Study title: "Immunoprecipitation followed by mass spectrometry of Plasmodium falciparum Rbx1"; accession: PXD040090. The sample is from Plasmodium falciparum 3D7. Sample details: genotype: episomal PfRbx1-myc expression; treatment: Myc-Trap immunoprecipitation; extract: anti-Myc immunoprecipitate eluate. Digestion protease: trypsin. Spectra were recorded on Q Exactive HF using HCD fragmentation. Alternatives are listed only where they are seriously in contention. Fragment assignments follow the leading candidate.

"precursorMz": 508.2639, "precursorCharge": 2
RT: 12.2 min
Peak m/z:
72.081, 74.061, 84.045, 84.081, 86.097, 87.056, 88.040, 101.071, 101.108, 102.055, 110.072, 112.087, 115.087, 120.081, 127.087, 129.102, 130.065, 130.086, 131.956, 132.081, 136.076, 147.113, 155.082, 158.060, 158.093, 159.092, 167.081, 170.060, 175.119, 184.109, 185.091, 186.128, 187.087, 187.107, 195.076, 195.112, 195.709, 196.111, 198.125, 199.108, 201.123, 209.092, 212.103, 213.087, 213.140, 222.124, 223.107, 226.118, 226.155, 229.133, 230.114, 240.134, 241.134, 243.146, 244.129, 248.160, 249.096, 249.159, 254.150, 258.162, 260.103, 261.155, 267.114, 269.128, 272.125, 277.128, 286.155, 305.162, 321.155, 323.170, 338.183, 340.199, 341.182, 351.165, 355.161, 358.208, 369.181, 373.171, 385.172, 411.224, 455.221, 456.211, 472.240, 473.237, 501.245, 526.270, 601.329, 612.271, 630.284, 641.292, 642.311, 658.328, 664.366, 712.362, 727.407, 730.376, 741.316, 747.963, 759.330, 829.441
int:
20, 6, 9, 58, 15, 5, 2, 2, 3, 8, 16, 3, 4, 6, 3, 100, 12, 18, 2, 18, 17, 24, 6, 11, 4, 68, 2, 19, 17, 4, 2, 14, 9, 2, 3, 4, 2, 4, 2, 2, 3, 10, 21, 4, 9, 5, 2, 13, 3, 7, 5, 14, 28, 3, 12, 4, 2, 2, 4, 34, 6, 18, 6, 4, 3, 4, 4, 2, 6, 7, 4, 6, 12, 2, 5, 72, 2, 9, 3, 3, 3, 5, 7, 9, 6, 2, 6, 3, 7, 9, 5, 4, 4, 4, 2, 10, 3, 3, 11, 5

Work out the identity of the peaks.
147.113	y1
261.155	y2
358.208	y3
473.237	y4
601.329	y5
730.376	y6
829.441	y7
286.155	b2
658.328	b5
129.102	y1-18
130.086	y1-17
243.146	y2-18
244.129	y2-17
340.199	y3-18
341.182	y3-17
455.221	y4-18
456.211	y4-17
712.362	y6-18
526.270	b4-17
641.292	b5-17
321.155	b5-17^2
369.181	b6-18^2
258.162	a2
355.161	int. EKD-18
373.171	int. EKD
472.240	int. VEKD
72.081	imm(V)
84.045	imm(E-18)
84.081	imm(K-17)
87.056	imm(N)
88.040	imm(D)
101.108	imm(K)
102.055	imm(E)
159.092	imm(W)

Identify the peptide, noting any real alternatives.
* WVEKDPNK - high

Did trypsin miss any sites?
Yes, 1: after K4.